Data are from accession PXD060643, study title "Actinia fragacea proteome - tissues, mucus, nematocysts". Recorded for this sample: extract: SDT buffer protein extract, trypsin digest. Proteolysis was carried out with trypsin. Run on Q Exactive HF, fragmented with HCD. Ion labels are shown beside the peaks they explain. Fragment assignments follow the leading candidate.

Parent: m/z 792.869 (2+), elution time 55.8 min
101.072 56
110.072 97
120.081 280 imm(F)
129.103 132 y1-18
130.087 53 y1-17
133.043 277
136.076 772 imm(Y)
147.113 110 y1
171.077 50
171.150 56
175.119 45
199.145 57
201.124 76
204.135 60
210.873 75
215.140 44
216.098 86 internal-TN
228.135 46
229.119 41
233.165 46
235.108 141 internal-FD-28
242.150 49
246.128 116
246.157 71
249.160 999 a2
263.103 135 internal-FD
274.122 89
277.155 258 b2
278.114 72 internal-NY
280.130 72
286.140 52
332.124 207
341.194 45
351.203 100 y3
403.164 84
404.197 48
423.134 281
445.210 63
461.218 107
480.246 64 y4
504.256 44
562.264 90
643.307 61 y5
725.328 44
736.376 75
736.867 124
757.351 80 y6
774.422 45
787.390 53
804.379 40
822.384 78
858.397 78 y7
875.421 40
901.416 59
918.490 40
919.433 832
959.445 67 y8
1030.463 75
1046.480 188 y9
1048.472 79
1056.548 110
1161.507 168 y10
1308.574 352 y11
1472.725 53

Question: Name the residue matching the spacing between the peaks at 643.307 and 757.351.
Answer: Delta = 114.044; match: asparagine (N) (residue mass 114.043).

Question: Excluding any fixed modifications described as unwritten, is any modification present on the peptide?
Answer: No, nothing to report.

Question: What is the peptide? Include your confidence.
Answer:
1. YIFDSTTNYEGFK [0.99]

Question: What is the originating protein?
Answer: Uncharacterized protein LOC116305849 (LOC116305849, A0A6P8J0I3, Actinia tenebrosa), residues 303 to 315.

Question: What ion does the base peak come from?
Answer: The ion a2 accounts for m/z 249.160: the first 2 residues (YI), charge 1+, minus CO.

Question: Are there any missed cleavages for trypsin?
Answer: No, none.

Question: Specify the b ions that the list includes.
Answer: b2.